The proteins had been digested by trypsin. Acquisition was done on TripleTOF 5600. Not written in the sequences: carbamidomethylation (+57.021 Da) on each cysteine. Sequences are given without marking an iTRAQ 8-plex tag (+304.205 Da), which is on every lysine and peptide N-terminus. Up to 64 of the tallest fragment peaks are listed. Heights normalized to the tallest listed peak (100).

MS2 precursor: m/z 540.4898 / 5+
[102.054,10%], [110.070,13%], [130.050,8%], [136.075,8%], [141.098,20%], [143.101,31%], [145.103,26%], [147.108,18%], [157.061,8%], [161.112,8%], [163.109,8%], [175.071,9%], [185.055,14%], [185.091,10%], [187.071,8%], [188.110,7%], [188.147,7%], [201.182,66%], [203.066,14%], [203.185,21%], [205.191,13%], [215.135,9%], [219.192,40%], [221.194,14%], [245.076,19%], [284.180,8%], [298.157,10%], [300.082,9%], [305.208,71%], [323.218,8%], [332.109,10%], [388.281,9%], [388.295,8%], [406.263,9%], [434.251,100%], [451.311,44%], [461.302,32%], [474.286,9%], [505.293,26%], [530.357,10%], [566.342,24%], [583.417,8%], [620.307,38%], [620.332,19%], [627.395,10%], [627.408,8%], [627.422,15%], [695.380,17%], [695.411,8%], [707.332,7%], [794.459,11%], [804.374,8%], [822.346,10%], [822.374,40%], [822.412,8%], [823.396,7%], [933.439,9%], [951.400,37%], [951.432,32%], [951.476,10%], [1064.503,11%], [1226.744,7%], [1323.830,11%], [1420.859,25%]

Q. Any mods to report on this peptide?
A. No, nothing to report.

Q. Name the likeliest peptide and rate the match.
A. EADSDELVDPPKVEDK
How sure: very high, 99%
Close rivals: none

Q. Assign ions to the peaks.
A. imm E at 102.054 | tag ion at 305.208 | SDE internal at 332.109 | a1 at 406.263 | b1 at 434.251 | y1 at 451.311 | y7+++ at 474.286 | b2 at 505.293 | y2 at 566.342 | PPK internal at 627.408 | y3 at 695.380 | y4 at 794.459 | b5-H2O at 804.374 | b5 at 822.374 | b6 at 951.432 | b7 at 1064.503 | y5 at 1226.744 | y6 at 1323.830 | y7 at 1420.859

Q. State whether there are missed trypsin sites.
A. 1, after K12.

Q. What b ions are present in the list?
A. b1, b2, b5, b6 and b7.

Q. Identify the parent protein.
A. Endoplasmin homolog (Ahy_A07g034704, A0A445CCH7), residues 31 to 46.